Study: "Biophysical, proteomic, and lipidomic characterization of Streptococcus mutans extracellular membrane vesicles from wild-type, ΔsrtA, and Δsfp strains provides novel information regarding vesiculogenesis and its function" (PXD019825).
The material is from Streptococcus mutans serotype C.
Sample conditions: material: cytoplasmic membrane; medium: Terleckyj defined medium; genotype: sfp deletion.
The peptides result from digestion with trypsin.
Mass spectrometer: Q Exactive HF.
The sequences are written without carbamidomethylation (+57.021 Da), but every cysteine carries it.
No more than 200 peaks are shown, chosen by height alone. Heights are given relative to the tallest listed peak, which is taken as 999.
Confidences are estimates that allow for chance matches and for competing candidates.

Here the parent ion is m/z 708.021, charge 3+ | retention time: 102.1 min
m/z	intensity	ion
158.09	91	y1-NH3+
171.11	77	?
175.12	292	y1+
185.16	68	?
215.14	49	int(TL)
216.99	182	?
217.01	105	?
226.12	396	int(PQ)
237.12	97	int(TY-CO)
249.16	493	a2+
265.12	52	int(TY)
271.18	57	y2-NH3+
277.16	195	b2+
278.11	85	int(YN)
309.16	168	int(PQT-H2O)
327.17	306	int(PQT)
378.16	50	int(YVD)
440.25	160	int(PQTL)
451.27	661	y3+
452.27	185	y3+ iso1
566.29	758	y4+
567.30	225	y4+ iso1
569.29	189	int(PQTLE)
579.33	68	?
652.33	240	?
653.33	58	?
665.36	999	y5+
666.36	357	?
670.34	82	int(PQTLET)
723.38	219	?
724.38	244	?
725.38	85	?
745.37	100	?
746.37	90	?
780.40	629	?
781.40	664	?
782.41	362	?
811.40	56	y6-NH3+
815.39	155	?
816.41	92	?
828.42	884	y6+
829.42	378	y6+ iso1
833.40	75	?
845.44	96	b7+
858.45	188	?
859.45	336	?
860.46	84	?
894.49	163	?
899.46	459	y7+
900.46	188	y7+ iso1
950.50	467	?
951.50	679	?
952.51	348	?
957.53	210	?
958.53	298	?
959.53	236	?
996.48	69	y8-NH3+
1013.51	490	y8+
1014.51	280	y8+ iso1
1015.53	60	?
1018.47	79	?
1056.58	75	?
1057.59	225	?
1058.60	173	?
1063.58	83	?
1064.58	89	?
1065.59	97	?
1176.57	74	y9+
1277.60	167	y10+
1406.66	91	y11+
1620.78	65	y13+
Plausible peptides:
#1 IYPQTLETYNAYVDYLR, 99%
Elemental formula: C99H144N22O30; Calculated mass: 2121.0419 Da; From protein: bis(5'-nucleosyl)-tetraphosphatase (symmetrical) (yqeK, A0AAX1K272); Residues: 179-195; Species: Streptococcus mutans
Probably co-isolated: IKSDSDVLVVIGIGGSYLGAR, 3+, precursor 707.06. Ions: y5+ 579.33, y6+ 666.36, y7+ 723.38, b7+ 745.37, y8+ 780.40, y10+ 950.50, y11+ 1063.58